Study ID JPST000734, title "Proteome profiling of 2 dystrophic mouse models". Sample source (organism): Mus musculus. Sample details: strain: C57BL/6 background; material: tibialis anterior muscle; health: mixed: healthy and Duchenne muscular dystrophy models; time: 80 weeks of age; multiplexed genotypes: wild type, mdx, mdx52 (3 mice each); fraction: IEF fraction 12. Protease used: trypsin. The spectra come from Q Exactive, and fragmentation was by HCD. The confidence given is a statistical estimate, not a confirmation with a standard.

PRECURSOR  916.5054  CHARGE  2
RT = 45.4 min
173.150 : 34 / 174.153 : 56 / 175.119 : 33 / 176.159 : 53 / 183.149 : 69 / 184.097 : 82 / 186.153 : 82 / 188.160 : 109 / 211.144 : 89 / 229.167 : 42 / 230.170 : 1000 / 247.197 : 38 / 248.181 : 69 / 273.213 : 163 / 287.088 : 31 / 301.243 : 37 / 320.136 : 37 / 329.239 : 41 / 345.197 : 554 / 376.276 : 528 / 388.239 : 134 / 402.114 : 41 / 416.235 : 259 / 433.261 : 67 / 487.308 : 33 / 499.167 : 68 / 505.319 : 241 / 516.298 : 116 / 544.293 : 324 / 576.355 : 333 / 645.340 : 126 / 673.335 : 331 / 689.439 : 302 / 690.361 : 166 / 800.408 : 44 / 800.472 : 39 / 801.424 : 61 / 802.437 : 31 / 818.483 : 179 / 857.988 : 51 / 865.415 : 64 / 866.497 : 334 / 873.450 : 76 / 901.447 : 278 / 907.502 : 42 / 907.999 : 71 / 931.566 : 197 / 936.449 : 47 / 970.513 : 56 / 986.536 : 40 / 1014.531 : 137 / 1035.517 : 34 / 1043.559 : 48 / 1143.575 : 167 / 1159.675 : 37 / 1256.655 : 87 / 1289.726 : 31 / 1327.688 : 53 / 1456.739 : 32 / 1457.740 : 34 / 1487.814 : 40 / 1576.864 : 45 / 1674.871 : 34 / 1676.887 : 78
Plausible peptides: {"(+229.16)-DAQEK(+100.02)LELAEK(+229.16)": "90%"}
Monoisotopic mass: 1830.9981 Da
Share of listed intensity explained: 71%
Bonds covered: 10 of 10
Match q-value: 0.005
Neutral mass: 1830.996 Da
Order not fixed by the main ion series: none
Identified fragments: intact tag = 230.170, b1 = 345.197, y1 = 376.276, a2 = 388.239, b2 = 416.235, y2-18 = 487.308, y2 = 505.319, a3 = 516.298, b3 = 544.293, y3 = 576.355, a4 = 645.340, b4 = 673.335, y4 = 689.439, y5-18 = 800.472, y5 = 818.483, a5 = 873.450, b5 = 901.447, precursor-18^2 = 907.502, precursor-17^2 = 907.999, y6 = 931.566, a6 = 986.536, b6 = 1014.531, b7 = 1143.575, y7 = 1159.675, b8 = 1256.655, b9 = 1327.688, b10 = 1456.739, b10 13C = 1457.740, y10 = 1487.814